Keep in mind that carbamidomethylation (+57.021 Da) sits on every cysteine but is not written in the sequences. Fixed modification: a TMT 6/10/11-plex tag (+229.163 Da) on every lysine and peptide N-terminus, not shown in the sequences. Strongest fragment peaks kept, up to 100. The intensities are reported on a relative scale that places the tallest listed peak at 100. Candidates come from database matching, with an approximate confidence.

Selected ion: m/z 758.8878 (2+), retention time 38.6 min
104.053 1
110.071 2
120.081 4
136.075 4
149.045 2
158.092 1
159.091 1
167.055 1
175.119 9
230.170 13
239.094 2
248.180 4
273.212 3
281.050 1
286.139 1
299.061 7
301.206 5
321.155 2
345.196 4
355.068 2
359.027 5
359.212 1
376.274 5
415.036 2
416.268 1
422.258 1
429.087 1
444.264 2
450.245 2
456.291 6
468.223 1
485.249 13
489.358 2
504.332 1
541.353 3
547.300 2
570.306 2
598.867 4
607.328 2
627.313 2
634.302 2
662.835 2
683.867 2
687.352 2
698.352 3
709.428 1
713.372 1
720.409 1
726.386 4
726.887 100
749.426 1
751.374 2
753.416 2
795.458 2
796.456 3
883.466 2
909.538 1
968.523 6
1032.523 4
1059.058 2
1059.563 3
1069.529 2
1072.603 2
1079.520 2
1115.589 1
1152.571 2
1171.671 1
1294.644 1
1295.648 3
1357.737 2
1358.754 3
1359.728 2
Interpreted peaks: {"y1": 175.119, "y3": 485.249, "y7": 883.466, "y9": 1069.529, "b1": 301.206, "b4": 634.302, "b8": 1032.523, "y1-NH3": 158.092, "y2-NH3": 321.155, "y3-NH3": 468.223, "y10-CH4SO": 1152.571, "b4-CH4SO": 570.306, "b8-CH4SO": 968.523, "b9-CH4SO": 1115.589, "a1": 273.212, "prec-CH4SO 2+": 726.887, "M immonium": 104.053, "F immonium": 120.081, "Y immonium": 136.075, "cleaved tag": 230.170}
Top candidate: AM[+15.9949]GEIGLDFYR
Posterior probability: 99%
Modified residues: oxidation on M2 | Molecular formula: C65[13C]4H106N15[15N]O20S | Monoisotopic mass: 1515.7595 Da | Intensity explained: 60% | Bond coverage: 5 of 10 | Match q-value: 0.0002

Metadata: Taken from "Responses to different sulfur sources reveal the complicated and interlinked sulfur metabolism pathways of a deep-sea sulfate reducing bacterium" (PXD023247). Biological source: Oceanidesulfovibrio marinus. Experimental condition: run type: fraction series; strain: CS1; material: cells. For digestion, trypsin was used. The spectra come from Q Exactive Plus, and fragmentation was by HCD.